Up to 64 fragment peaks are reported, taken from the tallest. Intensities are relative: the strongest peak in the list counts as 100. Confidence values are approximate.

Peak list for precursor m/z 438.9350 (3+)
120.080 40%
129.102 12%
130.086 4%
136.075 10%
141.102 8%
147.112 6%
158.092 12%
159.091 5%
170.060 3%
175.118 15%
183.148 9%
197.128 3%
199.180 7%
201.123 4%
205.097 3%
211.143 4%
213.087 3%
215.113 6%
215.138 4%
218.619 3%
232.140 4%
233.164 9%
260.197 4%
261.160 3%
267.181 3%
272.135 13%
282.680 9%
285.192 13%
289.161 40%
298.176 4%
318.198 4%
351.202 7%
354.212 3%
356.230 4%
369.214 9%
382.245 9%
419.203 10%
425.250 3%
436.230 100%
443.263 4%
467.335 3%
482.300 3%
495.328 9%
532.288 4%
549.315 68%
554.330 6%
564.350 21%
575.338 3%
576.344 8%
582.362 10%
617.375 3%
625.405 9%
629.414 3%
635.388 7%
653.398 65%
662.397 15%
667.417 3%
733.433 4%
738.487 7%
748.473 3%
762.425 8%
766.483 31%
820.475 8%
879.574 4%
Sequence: KGVPISAILFGGR (confidence 99%)
Monoisotopic mass: 1313.7820 Da
Specificity: one end was not made by the enzyme
Assignments: 436.230 y4; 549.315 y5; 653.398 b7; 289.161 y3; 120.080 imm. F; 766.483 b8; 564.350 b6-H2O; 175.118 y1; 662.397 y6; 272.135 y3-NH3; 285.192 b3; 158.092 y1-NH3; 582.362 b6; 419.203 y4-NH3; 183.148 int. PI-CO; 495.328 b5; 369.214 int. PISA; 233.164 int. LF-CO; 382.245 b4; 282.680 b6-H2O^2+; 625.405 a7; 820.475 y8; 635.388 b7-H2O; 738.487 a8; 215.113 y2-NH3; 298.176 int. PIS; 532.288 y5-NH3; 201.123 int. IS; 318.198 b7-H2O^2+; 211.143 int. PI; 879.574 b9; 232.140 y2; 733.433 y7; 261.160 int. LF; 467.335 a5; 482.300 int. PISAI; 267.181 b3-H2O; 748.473 b8-H2O; 197.128 int. VP; 205.097 int. FG; 218.619 y4^2+

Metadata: Proteins were subjected to digestion with trypsin. Measurements were performed with Orbitrap Fusion Lumos as the instrument.